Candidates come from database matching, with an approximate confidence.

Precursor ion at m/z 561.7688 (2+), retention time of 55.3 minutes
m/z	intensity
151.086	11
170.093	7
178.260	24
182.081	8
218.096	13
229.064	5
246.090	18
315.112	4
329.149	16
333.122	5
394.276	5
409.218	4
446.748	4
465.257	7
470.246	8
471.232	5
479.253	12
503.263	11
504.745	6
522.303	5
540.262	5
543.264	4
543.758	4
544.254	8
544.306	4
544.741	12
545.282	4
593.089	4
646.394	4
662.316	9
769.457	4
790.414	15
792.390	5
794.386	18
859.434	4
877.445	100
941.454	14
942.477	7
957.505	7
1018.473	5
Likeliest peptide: NMSKIGYFY
ID confidence: 0.99
Not ruled out: none close
Mods: none
Mass error: +1.3 ppm
Backbone bonds with an ion: 6 of 8
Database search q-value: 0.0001
Source protein: Proteasome assembly chaperone 2 (PSMG2, Q969U7)
Neutral mass: 1121.523 Da
Stretches of unproven order: I5-Y7
Assigned peaks:
182.081: y1
218.096: a2
229.064: b2-NH3
246.090: b2
315.112: b3-H2O
329.149: y2
333.122: b3
471.232: b8++
504.745: y8++
662.316: y5
790.414: y6
794.386: b7
859.434: y7-H2O
877.445: y7
941.454: b8

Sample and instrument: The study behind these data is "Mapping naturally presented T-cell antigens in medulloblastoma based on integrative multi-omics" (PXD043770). Source organism: Homo sapiens. Recorded for this sample: material: brain tumor tissue; clinical group: medulloblastoma; extract: HLA class I immunoprecipitation (W6/32). The spectra come from peptides that were not subjected to protease digestion. Instrument: Orbitrap Fusion Lumos, CID.